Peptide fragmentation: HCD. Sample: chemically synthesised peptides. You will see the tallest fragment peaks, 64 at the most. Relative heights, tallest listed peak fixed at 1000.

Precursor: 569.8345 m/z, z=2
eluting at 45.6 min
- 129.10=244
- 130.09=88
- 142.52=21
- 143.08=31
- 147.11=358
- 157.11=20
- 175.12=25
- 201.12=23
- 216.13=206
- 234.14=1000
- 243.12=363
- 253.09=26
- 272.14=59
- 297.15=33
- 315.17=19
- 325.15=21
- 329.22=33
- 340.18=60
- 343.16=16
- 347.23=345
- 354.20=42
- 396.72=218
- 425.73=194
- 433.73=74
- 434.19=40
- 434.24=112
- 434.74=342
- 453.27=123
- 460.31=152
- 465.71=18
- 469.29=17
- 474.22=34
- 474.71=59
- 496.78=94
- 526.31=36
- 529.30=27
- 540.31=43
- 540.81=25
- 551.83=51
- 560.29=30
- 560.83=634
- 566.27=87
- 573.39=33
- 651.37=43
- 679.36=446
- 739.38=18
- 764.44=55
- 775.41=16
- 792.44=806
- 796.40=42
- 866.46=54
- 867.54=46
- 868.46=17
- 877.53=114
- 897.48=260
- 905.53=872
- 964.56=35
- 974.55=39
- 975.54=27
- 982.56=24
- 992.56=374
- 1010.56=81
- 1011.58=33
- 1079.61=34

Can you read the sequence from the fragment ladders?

The precursor at m/z 569.8345 with charge 2+ has a neutral mass of 1137.654 Da.

With water plus a proton (19.018) as the starting point, the y ladder from the C-terminus reads:
y1 147.11: +128.09 = K
y2 234.14: +87.03 = S
y3 347.23: +113.09 = L/I
y4 460.31: +113.08 = L/I
y 867.54: +407.23 = a stretch of undetermined residues
y 982.56: +115.02 = D
Step from the final y ion to the whole peptide (MH+): 156.10 = R

The b ions, taken from the N-terminus, build up from a proton (1.007):
b2 272.14: +271.13 = perhaps D + R (order unknown)
b4 566.27: +294.13 = maybe F + F
b5 679.36: +113.09 = L/I
b6 792.44: +113.08 = L/I
b7 905.53: +113.09 = L/I
b8 992.56: +87.03 = S
Last b ion to MH+ minus water: 128.09 = K

These singly charged ions give only part of the sequence: RD<294.13>LLLSK. Mass does not tell L from I, so L stands for either.

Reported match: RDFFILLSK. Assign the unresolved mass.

FF accounts for the 294.13 gap (calc. 294.137).
Total: 1137.655 Da calculated, 1137.654 Da from the precursor.

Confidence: 99%
Assignments: y1-H2O (129.10), y1-NH3 (130.09), y1 (147.11), internal LS (201.12), y2-H2O (216.13), y2 (234.14), b2 (272.14), y3-H2O (329.22), b5++ (340.18), y3 (347.23), b6++ (396.72), b7++ (453.27), y4 (460.31), b8++ (496.78), prec-H2O++ (560.83), b4 (566.27), a5 (651.37), b5 (679.36), b6-NH3 (775.41), b6 (792.44), y7 (867.54), a7 (877.53), b7 (905.53), a8 (964.56), b8-H2O (974.55), y8 (982.56), b8 (992.56)